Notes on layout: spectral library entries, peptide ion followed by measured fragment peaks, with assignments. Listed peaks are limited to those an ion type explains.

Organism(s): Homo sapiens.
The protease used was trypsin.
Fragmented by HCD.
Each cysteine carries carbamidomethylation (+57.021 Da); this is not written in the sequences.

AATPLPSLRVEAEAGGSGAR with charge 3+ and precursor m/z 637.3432
m=102.0554 h=13 (imm E)
m=115.0867 h=14 (a2)
m=143.0813 h=13 (b2)
m=158.0923 h=10 (y1-NH3)
m=175.1187 h=29 (y1)
m=226.1184 h=5 (b3-H2O)
m=244.1278 h=8 (b3)
m=504.2480 h=8 (y6)
m=575.2878 h=11 (y7)
m=680.3489 h=7 (y14 2+)
m=719.8681 h=5 (y15-H2O 2+)
m=720.3660 h=10 (y15-NH3 2+)
m=728.8767 h=100 (y15 2+)
m=775.3724 h=7 (y9)
m=785.4209 h=15 (y16 2+)
m=833.9445 h=43 (y17 2+)
m=884.4645 h=5 (y18 2+)
m=1003.4665 h=6 (y11)
Confidence in the match: very strong, 99%

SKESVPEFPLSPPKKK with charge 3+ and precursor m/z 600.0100
m=102.0554 h=12 (imm E)
m=120.0811 h=48 (imm F)
m=129.1025 h=100 (y1-H2O)
m=130.0866 h=16 (y1-NH3)
m=147.1131 h=26 (y1)
m=199.1078 h=5 (b2-NH3)
m=216.1343 h=13 (b2)
m=345.1768 h=5 (b3)
m=374.1697 h=10 (internal PEF)
m=447.7921 h=26 (y8 2+)
m=521.3270 h=4 (y9 2+)
m=531.2776 h=12 (b5)
m=597.4091 h=25 (y5)
m=625.3682 h=4 (y11-H2O 2+)
m=634.3736 h=23 (y11 2+)
m=683.9064 h=4 (y12 2+)
m=684.4412 h=17 (y6)
m=757.3726 h=15 (b7)
m=791.9432 h=16 (y14 2+)
m=797.5258 h=5 (y7)
m=894.5765 h=31 (y8)
m=904.4371 h=13 (b8)
Confidence in the match: very strong, 99%

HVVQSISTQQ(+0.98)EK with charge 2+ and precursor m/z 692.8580
m=129.1023 h=8 (y1-H2O)
m=130.0861 h=6 (y1-NH3)
m=147.1128 h=9 (y1)
m=209.1399 h=100 (a2)
m=228.1342 h=4 (internal VQ)
m=237.1348 h=73 (b2)
m=258.1453 h=10 (y2-H2O)
m=276.1552 h=9 (y2)
m=297.1563 h=5 (internal VQS-H2O)
m=315.1652 h=3 (internal VQS)
m=318.1925 h=26 (b3-H2O)
m=336.2037 h=13 (b3)
m=387.1877 h=9 (y3-H2O)
m=405.1986 h=5 (y3)
m=464.2620 h=5 (b4)
m=515.2469 h=3 (y4-H2O)
m=516.2305 h=3 (y4-NH3)
m=533.2578 h=3 (y4)
m=551.2952 h=3 (b5)
m=616.2959 h=5 (y5-H2O)
m=634.3050 h=10 (y5)
m=646.3684 h=4 (b6-H2O)
m=721.3371 h=19 (y6)
m=921.4540 h=17 (y8)
m=1031.5004 h=6 (y9-H2O)
m=1032.4910 h=10 (y9-NH3)
m=1049.5166 h=12 (y9)
m=1148.5786 h=35 (y10)
m=1247.6499 h=7 (y11)
Confidence in the match: very strong, 98%

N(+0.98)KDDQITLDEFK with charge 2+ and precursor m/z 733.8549
m=101.0712 h=12 (imm Q)
m=102.0552 h=14 (imm E)
m=120.0808 h=36 (imm F)
m=129.1020 h=100 (y1-H2O)
m=130.0863 h=22 (y1-NH3)
m=147.1126 h=43 (y1)
m=187.1450 h=5 (internal IT-CO)
m=197.1269 h=5 (internal IT-H2O)
m=201.1223 h=5 (internal LD-CO)
m=215.1381 h=4 (internal IT)
m=217.0812 h=5 (internal DE-CO)
m=226.1180 h=28 (b2-H2O)
m=229.1176 h=5 (internal LD)
m=242.1496 h=4 (internal QI)
m=244.0918 h=7 (internal DQ)
m=244.1287 h=20 (b2)
m=245.0752 h=7 (internal DE)
m=294.1797 h=31 (y2)
m=341.1448 h=4 (b3-H2O)
m=359.1159 h=4 (internal DDQ)
m=359.1565 h=14 (b3)
m=405.2142 h=4 (y3-H2O)
m=423.2214 h=13 (y3)
m=474.1811 h=6 (b4)
m=538.2527 h=12 (y4)
m=651.3282 h=7 (y5)
m=715.3229 h=4 (b6)
m=725.3414 h=4 (precursor-NH3 2+)
m=752.3772 h=25 (y6)
m=865.4614 h=18 (y7)
m=975.5001 h=4 (y8-H2O)
m=1223.5697 h=29 (y10)
Confidence in the match: very strong, 99%